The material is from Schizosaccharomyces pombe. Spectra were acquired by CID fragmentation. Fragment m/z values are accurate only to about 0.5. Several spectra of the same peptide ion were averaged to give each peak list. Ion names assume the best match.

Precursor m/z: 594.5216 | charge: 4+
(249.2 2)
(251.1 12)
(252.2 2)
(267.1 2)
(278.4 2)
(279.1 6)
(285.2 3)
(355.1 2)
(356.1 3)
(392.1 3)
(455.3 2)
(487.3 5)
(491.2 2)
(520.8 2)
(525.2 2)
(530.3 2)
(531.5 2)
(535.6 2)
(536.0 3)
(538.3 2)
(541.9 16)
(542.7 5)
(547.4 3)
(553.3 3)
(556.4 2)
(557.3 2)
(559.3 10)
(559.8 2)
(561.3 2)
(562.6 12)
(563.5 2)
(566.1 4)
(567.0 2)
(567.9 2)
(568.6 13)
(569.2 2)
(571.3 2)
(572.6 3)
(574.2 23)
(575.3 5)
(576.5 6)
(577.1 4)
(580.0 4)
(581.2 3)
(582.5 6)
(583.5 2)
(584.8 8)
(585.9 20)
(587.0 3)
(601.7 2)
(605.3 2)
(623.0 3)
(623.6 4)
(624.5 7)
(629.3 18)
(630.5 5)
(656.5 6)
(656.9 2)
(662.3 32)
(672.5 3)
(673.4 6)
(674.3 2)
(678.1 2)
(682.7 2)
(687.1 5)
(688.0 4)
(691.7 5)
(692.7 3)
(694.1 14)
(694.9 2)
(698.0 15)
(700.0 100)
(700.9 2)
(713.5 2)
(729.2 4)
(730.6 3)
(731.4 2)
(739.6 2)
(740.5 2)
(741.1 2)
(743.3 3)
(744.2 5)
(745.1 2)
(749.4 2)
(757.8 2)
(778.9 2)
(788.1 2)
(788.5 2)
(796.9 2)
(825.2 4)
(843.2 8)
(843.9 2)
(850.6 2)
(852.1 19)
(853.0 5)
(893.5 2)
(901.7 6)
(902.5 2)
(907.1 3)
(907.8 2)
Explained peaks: {"285.2": "y2 +EH", "487.3": "y4 +SD", "574.2": "y5 +S", "673.4": "y6 +V", "629.3": "y17+++", "662.3": "y18+++ +V", "700.0": "y19+++ +L", "279.1": "b2 +DY", "491.2": "b4 +LV", "852.1": "b15++", "568.6": "b15+++", "698.0": "b19+++", "843.2": "b15-H2O++", "251.1": "a2", "575.3": "y5 iso1", "674.3": "y6 iso1"}
Best match: DYLVVHGLNSHHDSQVSSDEH (prob. 99%)
Mods: none
Theoretical neutral mass: 2374.0574 Da
Backbone bonds with an ion: 7 of 20
Species: Schizosaccharomyces pombe
Residues whose order the peaks leave open: D1-Y2, V5-Q15, S18-D19, E20-H21